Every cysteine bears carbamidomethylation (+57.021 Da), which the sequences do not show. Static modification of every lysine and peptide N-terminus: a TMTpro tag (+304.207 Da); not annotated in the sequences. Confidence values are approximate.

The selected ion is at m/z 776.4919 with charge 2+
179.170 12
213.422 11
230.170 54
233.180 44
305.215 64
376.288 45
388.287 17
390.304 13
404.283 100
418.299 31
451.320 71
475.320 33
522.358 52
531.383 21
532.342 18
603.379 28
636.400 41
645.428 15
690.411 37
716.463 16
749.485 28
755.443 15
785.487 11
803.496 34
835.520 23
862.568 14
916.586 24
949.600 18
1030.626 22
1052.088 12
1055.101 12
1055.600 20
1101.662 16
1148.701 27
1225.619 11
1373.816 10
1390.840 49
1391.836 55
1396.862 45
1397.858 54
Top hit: VAQSLLNAK [0.99]
Modifications: only the fixed ones; Theoretical neutral mass: 1550.9641 Da; From protein: Kinetochore protein Spc24 (SPC24, Q8NBT2); Residues: 62-70; Organism: Homo sapiens; Precursor neutral mass: 1550.969 Da; Cleavage: one end was not made by the enzyme
Peak identities:
404.283,b1
451.320,y1
305.215,intact tag
522.358,y2
376.288,a1
636.400,y3
690.411,b4
803.496,b5
475.320,b2
749.485,y4
603.379,b3
1148.701,y8
916.586,b6
1030.626,b7
949.600,y6
1101.662,b8
862.568,y5
785.487,b5-H2O

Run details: The biological source of the sample is Homo sapiens. Conditions of this sample: material: cells; health: childhood B cell precursor acute lymphoblastic leukemia; extract: soluble protein after heat treatment; fraction: 56. The protease here was trypsin. Mass spectrometer Q Exactive HF, fragmentation HCD.